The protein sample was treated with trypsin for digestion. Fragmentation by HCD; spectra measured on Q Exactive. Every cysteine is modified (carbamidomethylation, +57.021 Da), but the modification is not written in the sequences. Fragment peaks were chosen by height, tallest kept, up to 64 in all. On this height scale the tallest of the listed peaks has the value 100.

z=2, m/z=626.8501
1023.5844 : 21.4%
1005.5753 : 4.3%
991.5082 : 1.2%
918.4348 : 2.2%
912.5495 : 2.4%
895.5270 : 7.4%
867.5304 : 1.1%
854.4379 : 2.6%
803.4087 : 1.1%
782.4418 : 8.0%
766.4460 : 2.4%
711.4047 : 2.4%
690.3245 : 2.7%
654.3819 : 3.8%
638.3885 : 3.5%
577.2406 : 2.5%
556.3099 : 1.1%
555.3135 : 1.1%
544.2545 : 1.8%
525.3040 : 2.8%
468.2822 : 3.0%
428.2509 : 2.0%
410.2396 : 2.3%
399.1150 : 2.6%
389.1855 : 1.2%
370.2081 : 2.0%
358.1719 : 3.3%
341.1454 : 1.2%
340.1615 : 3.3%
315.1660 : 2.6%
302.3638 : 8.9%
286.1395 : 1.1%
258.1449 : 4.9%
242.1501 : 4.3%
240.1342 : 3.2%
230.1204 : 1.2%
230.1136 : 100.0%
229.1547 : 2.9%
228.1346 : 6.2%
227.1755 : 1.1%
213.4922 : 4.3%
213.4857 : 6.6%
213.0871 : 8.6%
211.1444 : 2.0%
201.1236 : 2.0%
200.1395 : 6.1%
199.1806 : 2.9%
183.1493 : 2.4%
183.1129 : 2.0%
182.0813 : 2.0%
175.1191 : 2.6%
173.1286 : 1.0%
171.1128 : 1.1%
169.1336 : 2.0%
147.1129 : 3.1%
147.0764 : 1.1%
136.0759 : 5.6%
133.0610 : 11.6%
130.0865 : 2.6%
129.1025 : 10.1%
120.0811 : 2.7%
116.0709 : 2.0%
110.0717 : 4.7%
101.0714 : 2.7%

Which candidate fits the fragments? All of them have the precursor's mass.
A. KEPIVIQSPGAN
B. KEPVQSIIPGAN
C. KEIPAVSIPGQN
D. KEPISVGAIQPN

KEPISVGAIQPN, listed as D. A count of matched b and y ions gives 6 for A, 6 for B, 4 for C and 11 for D.

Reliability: 99%
Peak assignments: [(230.1136, "y2"), (1023.5844, "b10"), (133.0610, "y1"), (213.0871, "y2-NH3"), (782.4418, "b8"), (895.5270, "b9"), (228.1346, "internal VGA"), (258.1449, "b2"), (242.1501, "internal IQ"), (1005.5753, "b10-H2O"), (654.3819, "b6"), (358.1719, "y3"), (340.1615, "y3-H2O"), (240.1342, "b2-H2O"), (468.2822, "b4"), (525.3040, "internal PISVGA"), (101.0714, "imm. Q"), (315.1660, "internal SVGA"), (183.1493, "internal PI-CO"), (711.4047, "b7"), (410.2396, "internal AIQP"), (211.1444, "internal PI"), (370.2081, "internal GAIQ"), (183.1129, "internal IS-H2O"), (201.1236, "internal IS"), (341.1454, "y3-NH3"), (867.5304, "a9"), (555.3135, "b5"), (173.1286, "internal IS-CO")]